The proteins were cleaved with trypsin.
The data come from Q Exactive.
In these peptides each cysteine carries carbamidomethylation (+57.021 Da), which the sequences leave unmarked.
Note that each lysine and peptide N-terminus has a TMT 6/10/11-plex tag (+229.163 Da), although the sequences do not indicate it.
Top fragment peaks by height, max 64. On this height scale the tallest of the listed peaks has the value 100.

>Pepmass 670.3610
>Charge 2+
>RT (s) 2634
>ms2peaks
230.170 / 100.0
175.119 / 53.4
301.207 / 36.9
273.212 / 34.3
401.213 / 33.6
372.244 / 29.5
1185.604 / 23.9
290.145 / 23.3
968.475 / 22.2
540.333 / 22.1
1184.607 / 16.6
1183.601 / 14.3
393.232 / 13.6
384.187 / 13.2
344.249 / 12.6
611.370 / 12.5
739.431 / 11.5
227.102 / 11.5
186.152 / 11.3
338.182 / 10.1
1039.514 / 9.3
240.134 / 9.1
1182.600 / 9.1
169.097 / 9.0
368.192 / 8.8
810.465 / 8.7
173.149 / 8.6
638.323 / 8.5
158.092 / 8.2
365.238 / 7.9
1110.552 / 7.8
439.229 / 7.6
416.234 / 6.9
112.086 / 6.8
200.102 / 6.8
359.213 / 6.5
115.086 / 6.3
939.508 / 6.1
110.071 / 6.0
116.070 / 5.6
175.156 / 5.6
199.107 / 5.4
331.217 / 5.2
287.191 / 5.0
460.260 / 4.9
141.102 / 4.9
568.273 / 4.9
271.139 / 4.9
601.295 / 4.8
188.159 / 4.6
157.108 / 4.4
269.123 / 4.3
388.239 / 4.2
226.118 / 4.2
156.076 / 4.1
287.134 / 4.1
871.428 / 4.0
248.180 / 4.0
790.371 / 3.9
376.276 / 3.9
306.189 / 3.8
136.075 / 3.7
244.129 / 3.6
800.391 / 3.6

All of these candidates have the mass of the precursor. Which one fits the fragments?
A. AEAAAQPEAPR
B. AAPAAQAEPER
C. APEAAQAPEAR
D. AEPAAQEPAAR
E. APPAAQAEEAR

Answer: B, AAPAAQAEPER. The counts of b and y ions that match are 3 for A, 14 for B, 3 for C, 3 for D and 3 for E.

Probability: 99%
Ion assignments: cleaved tag 230.170 | y1 175.119 | b1 301.207 | a1 273.212 | y3 401.213 | b2 372.244 | y9 968.475 | b4 540.333 | y3-NH3 384.187 | a2 344.249 | b5 611.370 | b6 739.431 | int EP 227.102 | y10 1039.514 | int APA 240.134 | int AP 169.097 | int PAAQ 368.192 | b7 810.465 | y1-NH3 158.092 | int PAAQA 439.229 | imm(R-NH3) 112.086 | int AQ 200.102 | b8 939.508 | int EP-CO 199.107 | int AP-CO 141.102 | int PAAQAE 568.273 | int AAQ 271.139 | y5 601.295 | y1-H2O 157.108 | y2-NH3 287.134 | y8 871.428 | y7 800.391